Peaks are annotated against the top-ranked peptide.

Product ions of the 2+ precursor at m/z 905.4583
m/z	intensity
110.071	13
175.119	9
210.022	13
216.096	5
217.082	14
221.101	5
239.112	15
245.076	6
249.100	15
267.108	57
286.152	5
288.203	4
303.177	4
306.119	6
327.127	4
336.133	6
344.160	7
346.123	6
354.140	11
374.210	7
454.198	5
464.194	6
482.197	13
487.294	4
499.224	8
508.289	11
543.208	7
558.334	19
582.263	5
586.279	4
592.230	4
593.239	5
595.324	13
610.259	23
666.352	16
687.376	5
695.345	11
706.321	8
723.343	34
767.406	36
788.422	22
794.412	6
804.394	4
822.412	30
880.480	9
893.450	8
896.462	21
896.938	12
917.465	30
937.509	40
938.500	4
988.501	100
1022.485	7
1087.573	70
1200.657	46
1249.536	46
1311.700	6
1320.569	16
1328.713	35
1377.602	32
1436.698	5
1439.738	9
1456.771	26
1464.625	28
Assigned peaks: y1 = 175.119 | y2 = 303.177 | y3 = 374.210 | y4 = 487.294 | y5 = 558.334 | y6 = 687.376 | y7 = 788.422 | y8 = 917.465 | y9 = 988.501 | y10 = 1087.573 | y11 = 1200.657 | y12 = 1328.713 | y13 = 1456.771 | b2 = 267.108 | b3 = 354.140 | b4 = 482.197 | b5 = 610.259 | b6 = 723.343 | b7 = 822.412 | b8 = 893.450 | b9 = 1022.485 | b13 = 1436.698 | y2-NH3 = 286.152 | y12-NH3 = 1311.700 | y13-NH3 = 1439.738 | b2-H2O = 249.100 | b3-H2O = 336.133 | b6-NH3 = 706.321 | b7-H2O = 804.394 | a2 = 239.112 | a5 = 582.263 | a6 = 695.345 | a7 = 794.412 | precursor-NH3^2 = 896.938 | internal-SQ = 216.096 | internal-ES = 217.082 | immonium H = 110.071
Sequences that fit:
1. HESQQLVAETEALAQR [0.99]
Bond coverage: 14 of 15
Neutral mass: 1808.902 Da
Residues the ladder does not order: H1-E2

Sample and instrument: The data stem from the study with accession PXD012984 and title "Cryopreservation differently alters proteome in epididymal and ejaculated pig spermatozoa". The sample derives from Sus scrofa domesticus. enzyme=trypsin. These spectra were measured on TripleTOF 5600.